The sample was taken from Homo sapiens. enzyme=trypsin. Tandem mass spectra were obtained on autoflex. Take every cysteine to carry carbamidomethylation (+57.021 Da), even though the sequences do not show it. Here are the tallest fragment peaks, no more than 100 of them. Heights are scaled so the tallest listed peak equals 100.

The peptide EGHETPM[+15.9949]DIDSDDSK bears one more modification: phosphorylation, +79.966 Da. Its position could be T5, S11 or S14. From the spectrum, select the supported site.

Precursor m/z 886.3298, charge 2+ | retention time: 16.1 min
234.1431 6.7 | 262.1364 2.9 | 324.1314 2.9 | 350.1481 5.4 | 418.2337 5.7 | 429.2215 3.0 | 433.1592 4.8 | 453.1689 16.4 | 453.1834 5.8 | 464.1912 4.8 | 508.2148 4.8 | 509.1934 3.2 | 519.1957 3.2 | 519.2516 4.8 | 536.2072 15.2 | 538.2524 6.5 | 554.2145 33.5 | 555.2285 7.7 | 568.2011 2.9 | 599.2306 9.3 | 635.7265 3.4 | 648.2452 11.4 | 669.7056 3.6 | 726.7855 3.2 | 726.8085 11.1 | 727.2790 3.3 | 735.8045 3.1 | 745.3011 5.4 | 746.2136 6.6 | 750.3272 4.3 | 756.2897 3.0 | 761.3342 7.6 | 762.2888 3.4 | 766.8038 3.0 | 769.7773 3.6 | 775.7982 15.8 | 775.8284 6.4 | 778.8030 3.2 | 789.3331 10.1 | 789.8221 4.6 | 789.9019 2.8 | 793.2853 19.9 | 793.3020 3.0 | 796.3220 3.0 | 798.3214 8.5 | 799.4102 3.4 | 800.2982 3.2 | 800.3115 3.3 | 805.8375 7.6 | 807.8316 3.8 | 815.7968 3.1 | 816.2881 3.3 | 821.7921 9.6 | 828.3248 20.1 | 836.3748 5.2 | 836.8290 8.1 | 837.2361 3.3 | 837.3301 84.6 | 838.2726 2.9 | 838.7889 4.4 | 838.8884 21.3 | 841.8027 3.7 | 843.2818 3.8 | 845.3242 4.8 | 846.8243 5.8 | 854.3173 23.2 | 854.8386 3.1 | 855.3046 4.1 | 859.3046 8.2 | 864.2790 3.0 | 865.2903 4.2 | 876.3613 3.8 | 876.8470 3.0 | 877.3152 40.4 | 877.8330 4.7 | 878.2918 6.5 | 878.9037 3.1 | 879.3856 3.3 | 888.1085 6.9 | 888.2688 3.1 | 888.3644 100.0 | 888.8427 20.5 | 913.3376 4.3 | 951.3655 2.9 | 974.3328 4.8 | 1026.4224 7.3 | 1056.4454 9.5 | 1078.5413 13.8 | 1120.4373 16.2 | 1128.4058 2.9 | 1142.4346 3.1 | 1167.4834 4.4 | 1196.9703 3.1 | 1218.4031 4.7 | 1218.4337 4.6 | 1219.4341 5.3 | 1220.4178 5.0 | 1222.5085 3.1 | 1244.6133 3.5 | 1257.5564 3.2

A modification at S11 accounts for y(2) at 234.1431 and y(4) at 464.1912, whereas one at S14 does not. Evidence: b(5) at 554.2145, b(7) at 798.3214 and y(7) at 859.3046. Fits S11. Does not fit T5. The modification is assigned to S11: EGHETPM[+15.9949]DIDS[+79.9663]DDSK.

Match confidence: fairly confident
Fragment matches:
837.3301: precursor-H3PO4²⁺
877.3152: precursor-H2O²⁺
554.2145: b(5)
854.3173: precursor-CH4SO²⁺
793.2853: y(13)²⁺
453.1689: b(4)
1120.4373: y(10)-H3PO4
536.2072: b(5)-H2O
648.2452: y(6)-H3PO4
821.7921: y(14)²⁺
798.3214: b(7)
859.3046: y(7)
761.3342: y(7)-H3PO4
1026.4224: b(9)
234.1431: y(2)
746.2136: y(6)
1219.4341: y(10) iso1
974.3328: y(8)
464.1912: y(4)
1218.4337: y(10)
913.3376: b(8)
876.3613: y(8)-H3PO4
324.1314: b(3)